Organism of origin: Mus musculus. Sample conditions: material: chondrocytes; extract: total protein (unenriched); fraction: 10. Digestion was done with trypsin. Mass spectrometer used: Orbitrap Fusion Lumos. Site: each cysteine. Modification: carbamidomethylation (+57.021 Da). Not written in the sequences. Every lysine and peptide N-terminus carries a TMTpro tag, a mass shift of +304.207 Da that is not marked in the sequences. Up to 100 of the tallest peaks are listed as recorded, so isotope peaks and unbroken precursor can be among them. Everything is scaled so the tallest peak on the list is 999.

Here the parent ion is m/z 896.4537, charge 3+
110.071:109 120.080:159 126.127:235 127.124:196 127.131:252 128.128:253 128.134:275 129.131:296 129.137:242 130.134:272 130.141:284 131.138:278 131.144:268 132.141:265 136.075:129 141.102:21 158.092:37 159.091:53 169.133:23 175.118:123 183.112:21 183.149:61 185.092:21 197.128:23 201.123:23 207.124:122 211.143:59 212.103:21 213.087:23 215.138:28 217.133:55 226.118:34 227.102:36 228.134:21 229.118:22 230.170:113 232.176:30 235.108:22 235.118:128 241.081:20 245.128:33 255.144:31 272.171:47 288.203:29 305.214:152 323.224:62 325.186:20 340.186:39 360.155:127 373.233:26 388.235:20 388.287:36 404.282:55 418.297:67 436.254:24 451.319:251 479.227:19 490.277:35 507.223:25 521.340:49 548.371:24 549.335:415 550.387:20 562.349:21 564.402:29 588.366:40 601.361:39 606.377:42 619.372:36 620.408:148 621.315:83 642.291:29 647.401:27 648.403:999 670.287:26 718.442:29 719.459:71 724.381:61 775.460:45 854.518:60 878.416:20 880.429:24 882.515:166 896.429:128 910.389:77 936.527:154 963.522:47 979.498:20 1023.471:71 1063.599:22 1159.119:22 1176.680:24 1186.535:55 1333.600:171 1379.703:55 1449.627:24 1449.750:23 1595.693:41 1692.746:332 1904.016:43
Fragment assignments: 175.12 y1 | 272.17 y2 | 490.28 y4 | 621.32 y5 | 910.39 y7 | 1023.47 y8 | 1186.54 y9 | 1333.60 y10 | 1595.69 y12 | 1692.75 y13 | 549.34 b2 | 648.40 b3 | 882.52 b5 | 158.09 y1-NH3 | 255.14 y2-NH3 | 521.34 a2 | 620.41 a3 | 854.52 a5 | 169.13 internal-VP-CO | 183.15 internal-IP-CO | 197.13 internal-VP | 207.12 internal-PH-CO | 211.14 internal-IP | 217.13 internal-PF-CO | 235.12 internal-PH | 245.13 internal-PF | 360.16 internal-PFD | 507.22 internal-PFDF | 670.29 internal-PFDFY | 110.07 imm(H) | 120.08 imm(F) | 136.08 imm(Y) | 305.21 cleaved tag | 126.13 reporter ion | 127.12 reporter ion | 127.13 reporter ion | 128.13 reporter ion | 128.13 reporter ion | 129.13 reporter ion | 129.14 reporter ion | 130.13 reporter ion | 130.14 reporter ion | 131.14 reporter ion | 131.14 reporter ion | 132.14 reporter ion
Best match: PFVPHIPFDFYLCEMAFPR, probability 0.99
Modified residues: only the fixed ones
Calculated mass: 2686.3401 Da
Error: -0.3 ppm
Share of listed intensity explained: 76%
Bonds covered: 13 of 18
Protein match: Interleukin enhancer-binding factor 2 (Ilf2, Q9CXY6)
Taxon: Mus musculus
Neutral mass: 2686.339 Da
Order taken from the database: P1-F2, P4-H5, F8-D9, C13-E14, A16-F17